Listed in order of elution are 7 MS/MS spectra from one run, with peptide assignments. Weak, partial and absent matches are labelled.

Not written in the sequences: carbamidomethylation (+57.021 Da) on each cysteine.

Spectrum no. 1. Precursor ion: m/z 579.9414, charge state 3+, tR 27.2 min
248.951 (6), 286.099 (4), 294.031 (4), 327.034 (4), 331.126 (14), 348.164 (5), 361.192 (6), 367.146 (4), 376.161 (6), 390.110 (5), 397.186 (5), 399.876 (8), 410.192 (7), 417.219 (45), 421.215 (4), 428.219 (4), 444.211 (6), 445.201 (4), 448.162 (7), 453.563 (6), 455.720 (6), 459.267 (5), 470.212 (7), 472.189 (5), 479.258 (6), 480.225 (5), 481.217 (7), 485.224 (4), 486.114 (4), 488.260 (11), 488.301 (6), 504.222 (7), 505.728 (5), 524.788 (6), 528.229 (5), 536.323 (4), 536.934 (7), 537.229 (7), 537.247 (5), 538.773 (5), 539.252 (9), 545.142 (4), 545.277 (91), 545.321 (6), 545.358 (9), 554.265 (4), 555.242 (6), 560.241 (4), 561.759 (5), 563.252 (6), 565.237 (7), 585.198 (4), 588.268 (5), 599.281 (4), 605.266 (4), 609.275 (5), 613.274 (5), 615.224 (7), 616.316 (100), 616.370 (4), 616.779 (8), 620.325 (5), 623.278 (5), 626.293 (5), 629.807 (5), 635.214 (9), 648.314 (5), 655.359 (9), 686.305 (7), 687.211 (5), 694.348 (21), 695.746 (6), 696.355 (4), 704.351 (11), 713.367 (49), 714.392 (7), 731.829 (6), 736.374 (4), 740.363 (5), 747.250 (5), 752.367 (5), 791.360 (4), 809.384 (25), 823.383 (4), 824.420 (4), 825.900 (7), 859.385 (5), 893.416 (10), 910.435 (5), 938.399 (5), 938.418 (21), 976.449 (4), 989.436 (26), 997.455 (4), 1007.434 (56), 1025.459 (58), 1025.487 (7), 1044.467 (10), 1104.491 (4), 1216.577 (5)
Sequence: SDQIHLDESPAGAGGQR, 0.99
Modifications: none
Chemical formula: C70H112N24O28
Bonds covered: 11 of 16
Residues whose order the peaks leave open: D2-Q3, H5-L6, G14-R17
Identified fragments: 616.316 is y(7); 545.277 is y(6); 1025.459 is b(9); 1007.434 is b(9)-H2O; 713.367 is y(8); 417.219 is y(4); 809.384 is b(7); 938.418 is b(8); 694.348 is b(6); 331.126 is b(3); 488.260 is y(5); 704.351 is y(14)++; 1044.467 is y(11); 616.779 is b(12)-H2O++; 825.900 is y(16)++; 504.222 is b(9)-H2O++; 444.211 is b(4); 479.258 is int(IHLD); 563.252 is b(5)-H2O; 561.759 is b(10)++; 588.268 is b(11)-H2O++; 599.281 is y(7)-NH3; 696.355 is y(8)-NH3; 997.455 is a(9); 1104.491 is b(10)-H2O; 791.360 is b(7)-H2O

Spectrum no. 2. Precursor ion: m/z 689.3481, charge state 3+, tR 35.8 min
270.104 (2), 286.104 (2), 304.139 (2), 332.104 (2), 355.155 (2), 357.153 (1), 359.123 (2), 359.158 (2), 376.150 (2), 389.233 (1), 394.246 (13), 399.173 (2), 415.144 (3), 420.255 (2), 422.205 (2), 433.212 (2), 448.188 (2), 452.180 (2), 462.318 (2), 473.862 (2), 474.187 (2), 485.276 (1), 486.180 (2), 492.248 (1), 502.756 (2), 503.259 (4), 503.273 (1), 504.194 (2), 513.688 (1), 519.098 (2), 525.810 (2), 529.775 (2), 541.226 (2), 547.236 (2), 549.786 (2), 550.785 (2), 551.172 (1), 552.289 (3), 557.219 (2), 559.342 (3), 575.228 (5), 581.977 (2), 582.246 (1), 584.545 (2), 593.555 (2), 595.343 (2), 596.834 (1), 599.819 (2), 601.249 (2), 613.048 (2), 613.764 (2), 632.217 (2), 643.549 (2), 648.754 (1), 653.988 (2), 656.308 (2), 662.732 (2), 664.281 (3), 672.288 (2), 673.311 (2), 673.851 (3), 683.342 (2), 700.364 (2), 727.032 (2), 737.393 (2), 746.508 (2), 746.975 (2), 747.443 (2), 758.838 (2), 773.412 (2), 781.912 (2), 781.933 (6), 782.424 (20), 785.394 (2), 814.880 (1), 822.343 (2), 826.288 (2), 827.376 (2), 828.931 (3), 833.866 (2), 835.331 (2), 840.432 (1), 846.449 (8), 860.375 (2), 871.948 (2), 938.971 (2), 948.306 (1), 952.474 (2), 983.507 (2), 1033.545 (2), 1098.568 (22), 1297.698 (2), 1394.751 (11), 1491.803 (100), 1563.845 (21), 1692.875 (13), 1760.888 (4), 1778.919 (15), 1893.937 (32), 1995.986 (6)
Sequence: ATDSEAPPAKPSEPEVALEK, 0.99
Modifications: none
Chemical formula: C89H144N22O34
Bonds covered: 10 of 19
Residues whose order the peaks leave open: A1-T2, A9-K10, P11-E15, V16-A17, L18-K20
Identified fragments: 1491.803 is y(14); 1893.937 is y(18); 1098.568 is y(10); 1778.919 is y(17); 394.246 is int(PPAK); 1394.751 is y(13); 846.449 is y(16)++; 781.933 is y(15)++; 575.228 is b(6); 1760.888 is y(17)-H2O; 559.342 is y(5); 504.194 is b(5); 486.180 is b(5)-H2O; 557.219 is b(6)-H2O; 547.236 is a(6); 672.288 is b(7); 1297.698 is y(12); 737.393 is y(14)-H2O++; 270.104 is b(3)-H2O; 683.342 is precursor-H2O+++; 773.412 is y(15)-NH3++; 983.507 is y(9)-H2O; 938.971 is y(18)-NH3++; 549.786 is y(10)++; 389.233 is y(3); 492.248 is y(9)-H2O++

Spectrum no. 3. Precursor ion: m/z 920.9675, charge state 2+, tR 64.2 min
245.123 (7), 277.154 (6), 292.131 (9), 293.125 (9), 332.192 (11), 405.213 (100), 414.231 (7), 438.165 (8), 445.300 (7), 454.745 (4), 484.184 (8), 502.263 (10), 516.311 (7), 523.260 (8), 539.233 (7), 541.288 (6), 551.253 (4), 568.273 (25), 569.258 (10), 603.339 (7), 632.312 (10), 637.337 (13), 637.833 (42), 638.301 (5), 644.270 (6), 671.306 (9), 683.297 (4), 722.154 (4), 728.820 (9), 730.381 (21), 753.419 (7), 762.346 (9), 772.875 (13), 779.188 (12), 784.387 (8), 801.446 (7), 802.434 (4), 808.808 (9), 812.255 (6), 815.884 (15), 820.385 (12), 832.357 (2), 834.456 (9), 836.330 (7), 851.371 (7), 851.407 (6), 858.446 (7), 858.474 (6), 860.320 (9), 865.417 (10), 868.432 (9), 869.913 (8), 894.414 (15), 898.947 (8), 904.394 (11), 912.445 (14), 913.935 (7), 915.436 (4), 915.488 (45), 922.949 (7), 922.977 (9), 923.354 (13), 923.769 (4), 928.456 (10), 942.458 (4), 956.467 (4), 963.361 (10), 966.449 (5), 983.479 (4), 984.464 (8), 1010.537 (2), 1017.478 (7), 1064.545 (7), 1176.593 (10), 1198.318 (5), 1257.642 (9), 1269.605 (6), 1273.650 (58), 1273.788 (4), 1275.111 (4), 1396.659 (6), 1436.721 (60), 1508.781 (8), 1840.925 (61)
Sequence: LYQYPNFGGPTSALANK, 0.99
Modifications: none
Chemical formula: C85H125N21O25
Bonds covered: 11 of 16
Residues whose order the peaks leave open: L1-Y2, N6-F7, P10-T11, A15-K17
Identified fragments: 405.213 is b(3); 1840.925 is precursor; 1436.721 is y(14); 1273.650 is y(13); 915.488 is y(10); 568.273 is b(4); 912.445 is precursor-NH3++; 637.337 is y(13)++; 332.192 is y(3); 1176.593 is y(12); 292.131 is int(YQ); 762.346 is b(6)-NH3; 523.260 is y(11)-NH3++; 801.446 is y(8); 603.339 is y(6); 516.311 is y(5); 1396.659 is b(13); 277.154 is b(2); 858.474 is y(9); 966.449 is b(8)-NH3; 983.479 is b(8); 551.253 is b(4)-NH3

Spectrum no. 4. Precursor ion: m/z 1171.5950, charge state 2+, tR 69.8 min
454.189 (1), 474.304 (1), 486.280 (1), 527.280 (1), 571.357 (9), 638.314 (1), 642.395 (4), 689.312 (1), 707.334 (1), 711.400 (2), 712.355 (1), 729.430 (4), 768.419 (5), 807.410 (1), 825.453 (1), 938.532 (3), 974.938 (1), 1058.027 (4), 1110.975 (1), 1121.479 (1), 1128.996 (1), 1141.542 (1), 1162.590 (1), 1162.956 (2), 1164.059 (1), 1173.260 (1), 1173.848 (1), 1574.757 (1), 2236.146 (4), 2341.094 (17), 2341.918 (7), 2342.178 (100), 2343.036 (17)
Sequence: VQAINELGLSDESQESAPLSVR, 0.90
Modifications: none
Chemical formula: C98H164N28O38
Bonds covered: 8 of 21
Residues whose order the peaks leave open: V1-Q2, A3-L7, S10-E15, L19-R22
Identified fragments: 2342.178 is precursor; 571.357 is y(5); 768.419 is b(7); 642.395 is y(6); 729.430 is y(7); 1058.027 is y(20)++; 938.532 is b(9); 825.453 is b(8); 638.314 is b(6)-NH3; 474.304 is y(4); 1574.757 is y(15); 1162.590 is precursor-H2O++

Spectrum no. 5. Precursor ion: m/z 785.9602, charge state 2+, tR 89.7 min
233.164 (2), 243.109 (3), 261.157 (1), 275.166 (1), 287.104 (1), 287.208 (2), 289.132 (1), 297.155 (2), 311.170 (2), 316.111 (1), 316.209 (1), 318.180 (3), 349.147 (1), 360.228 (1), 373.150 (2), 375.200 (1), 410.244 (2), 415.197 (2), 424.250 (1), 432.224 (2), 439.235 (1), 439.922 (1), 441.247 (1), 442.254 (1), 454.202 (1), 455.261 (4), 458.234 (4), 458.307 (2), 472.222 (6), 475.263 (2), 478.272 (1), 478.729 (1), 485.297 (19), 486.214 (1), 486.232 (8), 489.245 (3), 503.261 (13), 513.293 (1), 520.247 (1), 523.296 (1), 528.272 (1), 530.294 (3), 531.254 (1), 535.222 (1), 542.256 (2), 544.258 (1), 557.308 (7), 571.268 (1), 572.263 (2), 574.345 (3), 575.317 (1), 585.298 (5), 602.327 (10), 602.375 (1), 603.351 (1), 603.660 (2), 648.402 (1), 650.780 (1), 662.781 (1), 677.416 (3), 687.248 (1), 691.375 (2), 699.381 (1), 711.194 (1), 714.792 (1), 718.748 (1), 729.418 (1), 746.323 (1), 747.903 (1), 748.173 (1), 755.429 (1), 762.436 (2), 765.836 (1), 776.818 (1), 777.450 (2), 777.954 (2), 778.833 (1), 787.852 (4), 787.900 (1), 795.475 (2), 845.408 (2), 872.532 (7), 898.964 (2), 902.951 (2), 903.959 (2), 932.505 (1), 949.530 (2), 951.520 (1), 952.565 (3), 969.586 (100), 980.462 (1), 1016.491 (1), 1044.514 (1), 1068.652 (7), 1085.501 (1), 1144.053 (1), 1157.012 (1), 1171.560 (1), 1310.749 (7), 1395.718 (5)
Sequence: FLGNAVPPVFAVIAR, 0.50; alternatively FIGNAVPPVFAVIAR, 0.50
These differ only by I and L, which have the same mass.
Identified fragments, assuming the first: 969.586 is y(9); 485.297 is y(9)++; 503.261 is b(5); 602.327 is b(6); 486.232 is b(5)-NH3; 1310.749 is y(13); 1068.652 is y(10); 872.532 is y(8); 585.298 is b(6)-NH3; 243.109 is int(GNA); 952.565 is y(9)-NH3; 318.180 is b(3); 432.224 is b(4); 777.954 is precursor-NH3++ iso1; 415.197 is b(4)-NH3; 777.450 is precursor-NH3++; 233.164 is a(2); 475.263 is a(5); 458.307 is y(4); 699.381 is b(7); 441.247 is int(PPVF); 261.157 is b(2)

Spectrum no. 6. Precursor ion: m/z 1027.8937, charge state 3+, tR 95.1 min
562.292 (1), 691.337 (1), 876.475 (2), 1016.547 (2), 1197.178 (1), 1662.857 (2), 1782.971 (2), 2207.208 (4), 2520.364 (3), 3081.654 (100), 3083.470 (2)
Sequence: GNYKVEALPVEVPEHIATLSFETLAVVR, 0.60
Identified fragments: 3081.654 is precursor; 2207.208 is y(20); 2520.364 is y(23); 1782.971 is y(16); 1662.857 is b(15); 562.292 is b(5); 691.337 is b(6)

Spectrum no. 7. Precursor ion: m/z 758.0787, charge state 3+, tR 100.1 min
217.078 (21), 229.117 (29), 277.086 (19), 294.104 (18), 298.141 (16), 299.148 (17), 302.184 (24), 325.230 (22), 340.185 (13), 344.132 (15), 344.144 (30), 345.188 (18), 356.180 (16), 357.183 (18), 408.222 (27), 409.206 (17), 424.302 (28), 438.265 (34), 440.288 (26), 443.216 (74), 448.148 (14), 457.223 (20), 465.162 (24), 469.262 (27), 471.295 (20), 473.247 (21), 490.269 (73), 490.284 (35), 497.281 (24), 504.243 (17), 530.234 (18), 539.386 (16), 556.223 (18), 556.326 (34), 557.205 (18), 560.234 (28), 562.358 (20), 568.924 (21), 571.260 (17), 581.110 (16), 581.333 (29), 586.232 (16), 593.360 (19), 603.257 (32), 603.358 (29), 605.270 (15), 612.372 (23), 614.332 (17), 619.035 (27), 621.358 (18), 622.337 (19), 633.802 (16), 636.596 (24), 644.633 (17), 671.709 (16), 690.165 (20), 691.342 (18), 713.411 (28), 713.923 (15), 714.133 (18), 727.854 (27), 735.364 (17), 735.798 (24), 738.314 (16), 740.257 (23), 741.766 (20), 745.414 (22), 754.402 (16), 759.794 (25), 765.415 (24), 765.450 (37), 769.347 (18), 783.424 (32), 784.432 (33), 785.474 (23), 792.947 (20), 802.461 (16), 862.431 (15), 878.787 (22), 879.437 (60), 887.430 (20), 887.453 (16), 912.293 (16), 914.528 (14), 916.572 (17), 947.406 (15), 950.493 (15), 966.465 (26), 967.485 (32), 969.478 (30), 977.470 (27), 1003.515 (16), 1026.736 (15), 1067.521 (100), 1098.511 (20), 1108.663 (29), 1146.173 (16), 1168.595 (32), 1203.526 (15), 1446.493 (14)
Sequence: DLDVINIPLLVTSEM(ox)LPAFR, 0.90
Modifications: oxidation on M15
Chemical formula: C103H170N24O31S
Bonds covered: 9 of 19
Residues whose order the peaks leave open: D1-L2, I5-I7, P8-V11, E14-M15, P17-R20
Identified fragments: 1067.521 is y(9); 443.216 is b(4); 879.437 is y(7); 490.284 is y(4); 783.424 is b(7); 344.144 is b(3); 229.117 is b(2); 603.358 is y(5); 713.411 is y(13)-CH4SO++; 440.288 is int(VINI); 966.465 is y(8); 465.162 is int(TSEM(ox)); 765.415 is b(7)-H2O; 302.184 is y(5)++; 745.414 is y(13)++; 473.247 is y(4)-NH3; 792.947 is y(14)-H2O++; 1003.515 is y(9)-CH4SO

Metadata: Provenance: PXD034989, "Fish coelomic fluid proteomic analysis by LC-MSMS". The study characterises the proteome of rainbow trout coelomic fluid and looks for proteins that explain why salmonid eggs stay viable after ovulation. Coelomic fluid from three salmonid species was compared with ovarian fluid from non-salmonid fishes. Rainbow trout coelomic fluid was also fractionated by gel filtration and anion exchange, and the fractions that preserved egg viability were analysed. Protein digestion was performed with trypsin. Run on timsTOF Pro.